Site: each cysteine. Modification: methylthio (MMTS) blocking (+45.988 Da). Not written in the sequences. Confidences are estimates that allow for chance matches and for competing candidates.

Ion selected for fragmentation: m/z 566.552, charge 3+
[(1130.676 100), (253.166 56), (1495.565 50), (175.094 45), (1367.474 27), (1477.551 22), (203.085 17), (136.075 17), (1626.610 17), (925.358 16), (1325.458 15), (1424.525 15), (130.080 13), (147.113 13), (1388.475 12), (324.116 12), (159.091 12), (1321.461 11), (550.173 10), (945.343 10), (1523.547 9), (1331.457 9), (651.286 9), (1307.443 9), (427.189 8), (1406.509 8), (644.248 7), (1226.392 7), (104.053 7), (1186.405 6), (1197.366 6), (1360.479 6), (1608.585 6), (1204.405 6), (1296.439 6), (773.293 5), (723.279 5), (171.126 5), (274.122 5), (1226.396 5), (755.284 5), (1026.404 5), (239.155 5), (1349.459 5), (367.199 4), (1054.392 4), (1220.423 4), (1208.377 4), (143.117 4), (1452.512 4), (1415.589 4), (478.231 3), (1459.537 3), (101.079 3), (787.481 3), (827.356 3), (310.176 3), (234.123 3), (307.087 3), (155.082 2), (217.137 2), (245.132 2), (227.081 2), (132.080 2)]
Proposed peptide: AMAVVGWGDECQGYK with a calcium ion in place of two protons (+37.947 Da) (unlocalised) (confidence 90%)
Source protein: Vitellogenin (EOD39_12989, A0A662YPP2) | Neutral mass: 1696.634 Da
Peaks accounted for: {"imm. M": 104.053, "imm. Y": 136.075, "y1": 147.113, "imm. W": 159.091, "b2": 203.085, "b3": 274.122, "y2": 310.176, "y3": 367.199, "y4-NH3": 478.231, "y5": 644.248, "y6-H2O": 755.284, "y6": 773.293, "b9": 925.358, "a10": 1026.404, "b10": 1054.392, "y10-H2O": 1208.377, "y10": 1226.392, "y11-H2O": 1307.443, "y11": 1325.458, "b12": 1331.457, "a13": 1360.479, "b13": 1388.475, "y12-H2O": 1406.509, "y12": 1424.525, "y13-H2O": 1477.551, "y13": 1495.565, "y14-H2O": 1608.585, "y14": 1626.610}

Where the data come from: Species sampled: Acipenser baerii. Cleavage enzyme: trypsin. The mass spectrometer used for acquisition was Orbitrap Exploris 480.